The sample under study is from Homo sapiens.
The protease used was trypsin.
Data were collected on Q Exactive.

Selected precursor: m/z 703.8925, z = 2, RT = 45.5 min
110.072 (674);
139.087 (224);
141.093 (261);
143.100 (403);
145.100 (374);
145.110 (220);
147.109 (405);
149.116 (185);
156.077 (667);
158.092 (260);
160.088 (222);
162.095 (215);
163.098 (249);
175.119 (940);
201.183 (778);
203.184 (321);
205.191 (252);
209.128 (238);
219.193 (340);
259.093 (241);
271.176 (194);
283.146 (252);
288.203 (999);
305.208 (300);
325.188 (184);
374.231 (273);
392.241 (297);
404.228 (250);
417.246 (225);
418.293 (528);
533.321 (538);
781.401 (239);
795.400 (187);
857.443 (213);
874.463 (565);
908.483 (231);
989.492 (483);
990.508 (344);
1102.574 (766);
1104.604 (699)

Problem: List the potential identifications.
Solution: [iTRAQ8plex]-IDQTVEELR
Chance of being right: 99%
Could also be: nothing close

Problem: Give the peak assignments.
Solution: y1+ (175.119) | y2+ (288.203) | y3+ (417.246) | y7+ (874.463) | y8+ (989.492) | b1+ (418.293) | b2+ (533.321) | y1-NH3+ (158.092) | y2-NH3+ (271.176) | y7-NH3+ (857.443)

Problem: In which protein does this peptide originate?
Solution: Apolipoprotein A-IV (APOA4, P06727), residues 212 to 220.